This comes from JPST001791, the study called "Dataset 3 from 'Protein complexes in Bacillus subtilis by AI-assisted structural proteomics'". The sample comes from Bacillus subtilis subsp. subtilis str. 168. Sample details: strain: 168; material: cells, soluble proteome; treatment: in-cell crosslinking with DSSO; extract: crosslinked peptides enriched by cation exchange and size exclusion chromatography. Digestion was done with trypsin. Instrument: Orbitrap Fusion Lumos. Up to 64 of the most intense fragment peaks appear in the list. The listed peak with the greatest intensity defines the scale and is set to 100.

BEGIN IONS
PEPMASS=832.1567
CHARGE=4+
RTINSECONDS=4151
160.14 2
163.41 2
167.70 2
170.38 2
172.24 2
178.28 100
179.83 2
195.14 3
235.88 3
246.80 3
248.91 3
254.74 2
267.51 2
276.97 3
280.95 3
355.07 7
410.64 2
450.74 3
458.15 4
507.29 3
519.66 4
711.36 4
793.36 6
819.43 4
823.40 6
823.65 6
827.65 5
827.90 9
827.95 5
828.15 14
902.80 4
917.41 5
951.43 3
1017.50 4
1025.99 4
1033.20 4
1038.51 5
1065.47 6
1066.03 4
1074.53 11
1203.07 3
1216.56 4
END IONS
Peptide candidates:
* DDSSAFGAYLHMGGRIGVLTVLNGTTDEETAK	possible
Neutral mass: 3324.598 Da
Fragment assignments:
| m/z | ion |
|---|---|
| 793.36 | y7 |
| 951.43 | y9 |
| 1065.47 | y10 |
| 1074.53 | b21(2+) |
| 458.15 | b5-H2O |
| 1066.03 | b21-NH3(2+) |
| 827.65 | p-H2O(4+) |
| 827.90 | p-NH3(4+) |
| 828.15 | p-NH3(4+) 13C |